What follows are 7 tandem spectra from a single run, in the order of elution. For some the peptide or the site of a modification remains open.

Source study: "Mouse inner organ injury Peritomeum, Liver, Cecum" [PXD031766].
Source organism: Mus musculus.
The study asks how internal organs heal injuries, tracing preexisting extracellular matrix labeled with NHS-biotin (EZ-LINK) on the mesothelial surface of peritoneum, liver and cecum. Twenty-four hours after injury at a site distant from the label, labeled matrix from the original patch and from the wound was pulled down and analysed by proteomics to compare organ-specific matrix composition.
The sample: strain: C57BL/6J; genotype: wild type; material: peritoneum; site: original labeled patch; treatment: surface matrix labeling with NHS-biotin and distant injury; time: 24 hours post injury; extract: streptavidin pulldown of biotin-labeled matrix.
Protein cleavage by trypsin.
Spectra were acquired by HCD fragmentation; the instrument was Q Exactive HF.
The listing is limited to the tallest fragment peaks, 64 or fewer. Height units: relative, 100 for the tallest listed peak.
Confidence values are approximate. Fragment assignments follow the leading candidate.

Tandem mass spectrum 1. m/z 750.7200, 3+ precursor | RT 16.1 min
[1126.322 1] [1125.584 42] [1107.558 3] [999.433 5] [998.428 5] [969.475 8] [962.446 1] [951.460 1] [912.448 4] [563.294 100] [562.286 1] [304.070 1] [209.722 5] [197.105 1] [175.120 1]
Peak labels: -
Top candidate: not identified

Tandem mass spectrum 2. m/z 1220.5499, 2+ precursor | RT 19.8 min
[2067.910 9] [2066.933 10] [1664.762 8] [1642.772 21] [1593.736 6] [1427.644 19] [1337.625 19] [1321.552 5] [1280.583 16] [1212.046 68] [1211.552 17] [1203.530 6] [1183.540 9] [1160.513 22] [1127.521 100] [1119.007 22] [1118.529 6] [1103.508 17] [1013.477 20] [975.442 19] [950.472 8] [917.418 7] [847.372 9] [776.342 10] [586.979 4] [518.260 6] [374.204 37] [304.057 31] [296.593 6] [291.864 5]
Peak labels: y4 = 374.204, y6 +GS = 518.260, y11 = 1013.477, y13 +P[Oxidation]G = 1183.540, y14 +P = 1280.583, y15 +G = 1337.625, y18 +GAQ = 1593.736, y19 +A = 1664.762, y25++ = 1127.521, b8 = 776.342, b9 +A = 847.372, b11 +GA = 975.442, b12 +Q = 1103.508, b13 +G = 1160.513, b16 +PP[Oxidation]G = 1427.644, y23-NH3 = 2066.933, y25-H2O++ = 1118.529, y25-NH3++ = 1119.007, precursor-H2O++ = 1211.552, precursor-NH3++ = 1212.046
Top candidate: GEP[Oxidation]GPQGHAGAQGPP[Oxidation]GPP[Oxidation]GNNGSP[Oxidation]GGK
Confidence: 0.35

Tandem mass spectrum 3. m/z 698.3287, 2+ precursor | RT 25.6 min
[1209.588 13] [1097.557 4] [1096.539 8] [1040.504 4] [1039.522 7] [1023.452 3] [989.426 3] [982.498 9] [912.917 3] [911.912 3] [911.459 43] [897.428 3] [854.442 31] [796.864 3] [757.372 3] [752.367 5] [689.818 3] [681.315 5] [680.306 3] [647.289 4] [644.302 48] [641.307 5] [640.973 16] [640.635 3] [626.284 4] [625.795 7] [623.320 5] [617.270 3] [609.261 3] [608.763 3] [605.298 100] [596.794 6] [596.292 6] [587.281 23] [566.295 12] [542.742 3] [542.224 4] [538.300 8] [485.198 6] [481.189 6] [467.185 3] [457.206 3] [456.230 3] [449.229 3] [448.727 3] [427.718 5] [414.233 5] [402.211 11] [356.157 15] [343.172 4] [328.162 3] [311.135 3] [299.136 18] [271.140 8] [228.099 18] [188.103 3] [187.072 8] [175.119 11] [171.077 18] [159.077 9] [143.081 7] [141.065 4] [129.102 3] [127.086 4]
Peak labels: y1 +R = 175.119, y5 = 587.281, y6 +G = 644.302, y8 +PI = 854.442, y8++ = 427.718, y9 +G = 911.459, y9++ = 456.230, y10 +A = 982.498, y11 +G = 1039.522, y12 +G = 1096.539, y13 +P[Oxidation] = 1209.588, y13++ = 605.298, b2 +GE = 187.072, b6 = 485.198, b7 +G = 542.224, b9 +PI = 752.367, y3-H2O = 343.172, y4-NH3 = 457.206, y6-H2O = 626.284, y13-H2O++ = 596.292, b6-H2O = 467.185, a2 = 159.077, precursor-NH3++ = 689.818, int P[Oxidation]G-CO = 143.081, int P[Oxidation]G = 171.077, int P[Oxidation]GG = 228.099, int P[Oxidation]GGA = 299.136, int P[Oxidation]GGAG = 356.157, y13-H2O++ isotope = 596.794
Top candidate: GEP[Oxidation]GGAGPIGP[Oxidation]P[Oxidation]GER
Confidence: 0.75

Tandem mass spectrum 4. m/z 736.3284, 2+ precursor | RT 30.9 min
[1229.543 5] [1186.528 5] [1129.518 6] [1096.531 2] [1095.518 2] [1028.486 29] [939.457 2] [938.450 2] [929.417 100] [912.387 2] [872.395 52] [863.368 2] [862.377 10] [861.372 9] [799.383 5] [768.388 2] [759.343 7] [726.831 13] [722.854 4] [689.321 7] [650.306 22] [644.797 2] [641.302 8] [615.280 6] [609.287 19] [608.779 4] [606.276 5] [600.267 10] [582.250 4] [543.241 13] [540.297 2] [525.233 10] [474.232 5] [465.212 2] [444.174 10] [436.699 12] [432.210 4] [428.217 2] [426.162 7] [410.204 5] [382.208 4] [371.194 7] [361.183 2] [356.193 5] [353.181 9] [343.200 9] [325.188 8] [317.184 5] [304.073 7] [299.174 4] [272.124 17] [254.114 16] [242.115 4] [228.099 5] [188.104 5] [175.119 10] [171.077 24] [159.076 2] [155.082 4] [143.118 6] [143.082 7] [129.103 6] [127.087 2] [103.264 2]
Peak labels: y1 +R = 175.119, y3 +GE = 361.183, y7 = 759.343, y8 +P[Oxidation] = 872.395, y8++ = 436.699, y9 +G = 929.417, y9++ = 465.212, y10 +V = 1028.486, y13++ +P[Oxidation]GT = 650.306, b5 = 444.174, b6 +V = 543.241, b7 +G = 600.267, y9-NH3 = 912.387, y13-H2O++ = 641.302, b5-H2O = 426.162, b6-H2O = 525.233, b7-H2O = 582.250, int GP-CO = 127.087, int P[Oxidation]G-CO = 143.082, int GP = 155.082, int GT = 159.076, int P[Oxidation]G = 171.077, int P[Oxidation]GT-H2O = 254.114, int P[Oxidation]GT = 272.124, int P[Oxidation]GTV = 371.194, int P[Oxidation]GTVG = 428.217
Top candidate: GDP[Oxidation]GTVGP[Oxidation]P[Oxidation]GPMGER
Confidence: 0.55
Other possibilities: GDP[Oxidation]GTVGP[Oxidation]PGPM[Oxidation]GER (prob. 0.05)

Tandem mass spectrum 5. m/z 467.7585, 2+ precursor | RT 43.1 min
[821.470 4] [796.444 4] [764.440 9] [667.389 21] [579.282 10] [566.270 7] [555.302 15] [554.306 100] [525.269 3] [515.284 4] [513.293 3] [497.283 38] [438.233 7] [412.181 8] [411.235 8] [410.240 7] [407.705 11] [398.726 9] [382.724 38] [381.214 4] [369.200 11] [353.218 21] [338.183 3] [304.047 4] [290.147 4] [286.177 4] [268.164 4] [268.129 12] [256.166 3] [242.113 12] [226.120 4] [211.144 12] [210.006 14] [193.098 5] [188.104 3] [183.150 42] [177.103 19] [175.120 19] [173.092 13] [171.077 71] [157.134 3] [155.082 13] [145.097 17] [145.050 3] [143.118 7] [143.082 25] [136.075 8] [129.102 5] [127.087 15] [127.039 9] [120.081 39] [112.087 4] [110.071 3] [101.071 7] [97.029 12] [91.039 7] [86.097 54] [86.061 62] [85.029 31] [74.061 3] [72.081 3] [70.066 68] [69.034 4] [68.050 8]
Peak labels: -
Top candidate: unidentified

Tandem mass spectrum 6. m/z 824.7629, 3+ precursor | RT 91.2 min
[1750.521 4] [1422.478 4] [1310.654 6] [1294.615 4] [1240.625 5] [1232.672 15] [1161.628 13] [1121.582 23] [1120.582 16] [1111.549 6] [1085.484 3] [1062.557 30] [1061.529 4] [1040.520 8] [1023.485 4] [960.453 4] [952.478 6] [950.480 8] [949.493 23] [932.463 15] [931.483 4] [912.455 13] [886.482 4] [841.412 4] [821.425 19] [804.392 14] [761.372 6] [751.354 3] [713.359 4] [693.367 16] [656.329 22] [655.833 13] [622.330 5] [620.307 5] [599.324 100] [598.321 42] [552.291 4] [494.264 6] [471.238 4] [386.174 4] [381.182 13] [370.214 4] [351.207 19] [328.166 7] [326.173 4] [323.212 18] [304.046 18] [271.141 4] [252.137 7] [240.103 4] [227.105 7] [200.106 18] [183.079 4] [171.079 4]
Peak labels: y3 +SM[Oxidation]K = 381.182, y4 +L = 494.264, y5 +Q = 622.330, y6 +A = 693.367, y7 +Q = 821.425, y8 +Q = 949.493, y9 +L = 1062.557, y10 +V = 1161.628, y11 +A = 1232.672, b3 +GPP = 252.137, b4 +V = 351.207, b7 +SFQ = 713.359, b8 +Q = 841.412, b9 +A = 912.455, b10 +Q = 1040.520, b11 +A = 1111.549, b13 +QA = 1310.654, y7-NH3 = 804.392, y8-H2O = 931.483, y8-NH3 = 932.463, b10-NH3 = 1023.485, int AQA = 271.141, int QQA = 328.166
Top candidate: GPPVSFQQAQAQAVLQQAQLSM[Oxidation]K at M+1
Confidence: 0.99
Share of listed intensity explained: 41% | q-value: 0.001 | Organism: Mus musculus

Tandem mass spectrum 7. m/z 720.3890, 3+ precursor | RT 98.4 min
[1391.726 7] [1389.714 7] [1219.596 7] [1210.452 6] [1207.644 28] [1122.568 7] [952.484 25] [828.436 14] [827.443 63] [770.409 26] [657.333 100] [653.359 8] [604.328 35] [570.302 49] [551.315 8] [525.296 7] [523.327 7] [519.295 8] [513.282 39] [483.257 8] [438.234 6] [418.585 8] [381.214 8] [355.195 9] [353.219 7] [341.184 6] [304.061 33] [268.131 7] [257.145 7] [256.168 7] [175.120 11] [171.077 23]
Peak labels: y1 +R = 175.120, y5 = 513.282, y5++ = 257.145, y6 +G = 570.302, y7 +S = 657.333, y8 +I = 770.409, y9 +G = 827.443, y11++ +PL = 519.295, y13 +P[Oxidation]G = 1207.644, y13++ = 604.328, b4 = 341.184, b6 +IA = 525.296, b8 +GA = 653.359, b13 = 1122.568, b16 +PLG = 1389.714, a3 = 256.168, int P[Oxidation]G = 171.077, int P[Oxidation]GP = 268.131, int P[Oxidation]GPL = 381.214, int P[Oxidation]GPLG = 438.234, int P[Oxidation]GIAGA = 483.257
Top candidate: GLP[Oxidation]GIAGALGEP[Oxidation]GPLGISGPP[Oxidation]GAR
Confidence: 0.35